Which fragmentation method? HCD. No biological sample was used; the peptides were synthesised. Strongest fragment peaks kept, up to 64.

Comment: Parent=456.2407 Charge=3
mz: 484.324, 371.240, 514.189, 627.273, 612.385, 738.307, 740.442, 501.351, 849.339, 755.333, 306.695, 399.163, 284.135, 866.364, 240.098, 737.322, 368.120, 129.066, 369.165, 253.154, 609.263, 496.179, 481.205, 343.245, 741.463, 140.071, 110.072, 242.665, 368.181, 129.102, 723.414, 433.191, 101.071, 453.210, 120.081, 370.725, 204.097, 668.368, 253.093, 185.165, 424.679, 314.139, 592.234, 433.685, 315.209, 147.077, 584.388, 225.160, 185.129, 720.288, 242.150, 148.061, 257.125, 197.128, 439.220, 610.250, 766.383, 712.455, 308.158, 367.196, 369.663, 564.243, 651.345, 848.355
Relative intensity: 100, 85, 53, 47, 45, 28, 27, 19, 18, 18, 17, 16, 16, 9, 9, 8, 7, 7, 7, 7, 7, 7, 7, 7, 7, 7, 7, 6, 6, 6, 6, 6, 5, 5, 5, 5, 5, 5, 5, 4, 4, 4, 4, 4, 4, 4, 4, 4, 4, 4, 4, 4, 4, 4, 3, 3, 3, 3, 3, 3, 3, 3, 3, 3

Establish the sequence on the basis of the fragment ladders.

The neutral mass of the precursor (m/z 456.2407, 3+) is 1365.700 Da.

y-ion series, C-terminus onward, starting at 19.018 (water plus a proton):
y1 147.077: +128.059 = Q
y2 284.135: +137.058 = H
y3 399.163: +115.028 = D
y4 514.189: +115.026 = D
y5 627.273: +113.084 = L/I
y6 755.333: +128.060 = Q
From: last y ion; to: whole peptide (MH+); difference: 611.37 = a gap that this step does not resolve

b fragments, read from the N-terminus, starting with one proton (1.007):
b? 371.240: +370.233 = a gap that this step does not resolve
b? 484.324: +113.084 = L/I
b? 612.385: +128.061 = Q
b? 740.442: +128.057 = Q

Putting the steps together: [370.233]LQQLDDHQ. This is not a full sequence. L = Leu or Ile.

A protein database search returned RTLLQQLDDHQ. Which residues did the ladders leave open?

The gap of 370.233 is RTL, calculated 370.233.
Its calculated mass is 1365.700 Da, and the precursor gives 1365.700.

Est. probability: 0.99
What each peak is: 101.071: imm(Q); 110.072: imm(H); 129.066: y1-H2O; 147.077: y1; 242.150: int LQ; 242.665: b4^2; 253.093: int DH; 257.125: int QQ; 284.135: y2; 306.695: b5^2; 314.139: y5^2; 343.245: a3; 368.120: int DDH; 369.165: y6-H2O^2; 370.725: b6^2; 371.240: b3; 399.163: y3; 433.191: y7-H2O^2; 433.685: y7-NH3^2; 481.205: int LDDH; 484.324: b4; 496.179: y4-H2O; 514.189: y4; 584.388: a5; 609.263: y5-H2O; 610.250: y5-NH3; 612.385: b5; 627.273: y5; 723.414: b6-NH3; 737.322: y6-H2O; 738.307: y6-NH3; 740.442: b6; 755.333: y6; 866.364: y7-NH3